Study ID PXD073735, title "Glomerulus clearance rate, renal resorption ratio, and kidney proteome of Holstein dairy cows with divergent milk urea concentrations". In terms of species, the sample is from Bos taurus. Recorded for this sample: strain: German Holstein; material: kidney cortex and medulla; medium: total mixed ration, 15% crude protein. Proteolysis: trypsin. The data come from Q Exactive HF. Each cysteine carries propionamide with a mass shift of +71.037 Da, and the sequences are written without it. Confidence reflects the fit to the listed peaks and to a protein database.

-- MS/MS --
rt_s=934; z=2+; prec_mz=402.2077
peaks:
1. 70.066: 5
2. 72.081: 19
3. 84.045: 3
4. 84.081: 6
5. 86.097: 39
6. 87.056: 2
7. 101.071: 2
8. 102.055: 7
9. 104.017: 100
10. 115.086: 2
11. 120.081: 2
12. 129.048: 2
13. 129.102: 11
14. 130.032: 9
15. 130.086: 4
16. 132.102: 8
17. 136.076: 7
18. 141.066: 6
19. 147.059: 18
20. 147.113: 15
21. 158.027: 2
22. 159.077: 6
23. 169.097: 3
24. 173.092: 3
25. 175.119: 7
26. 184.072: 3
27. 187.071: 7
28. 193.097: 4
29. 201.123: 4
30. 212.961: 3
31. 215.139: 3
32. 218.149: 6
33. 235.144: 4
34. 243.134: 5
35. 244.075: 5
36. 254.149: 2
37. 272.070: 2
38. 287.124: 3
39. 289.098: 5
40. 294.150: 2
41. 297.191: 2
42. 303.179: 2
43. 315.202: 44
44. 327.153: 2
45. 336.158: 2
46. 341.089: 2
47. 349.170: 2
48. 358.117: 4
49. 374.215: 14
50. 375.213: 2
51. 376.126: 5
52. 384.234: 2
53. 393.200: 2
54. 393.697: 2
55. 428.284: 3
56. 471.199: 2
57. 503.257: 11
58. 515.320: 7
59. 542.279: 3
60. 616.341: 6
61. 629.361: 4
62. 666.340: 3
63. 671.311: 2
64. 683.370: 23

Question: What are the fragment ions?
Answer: 147.11: y1, 218.15: y2, 315.20: y3, 428.28: y4, 515.32: y5, 629.36: y6, 289.10: b2, 376.13: b3, 129.10: y1-H2O, 130.09: y1-NH3, 201.12: y2-NH3, 297.19: y3-H2O, 272.07: b2-NH3, 358.12: b3-H2O, 471.20: b4-H2O, 147.06: a1, 393.20: prec-H2O 2+, 393.70: prec-NH3 2+, 70.07: immonium P, 84.08: immonium K-NH3, 86.10: immonium L/I, 87.06: immonium N

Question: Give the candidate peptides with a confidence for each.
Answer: CNSLPAK - almost certain, 99%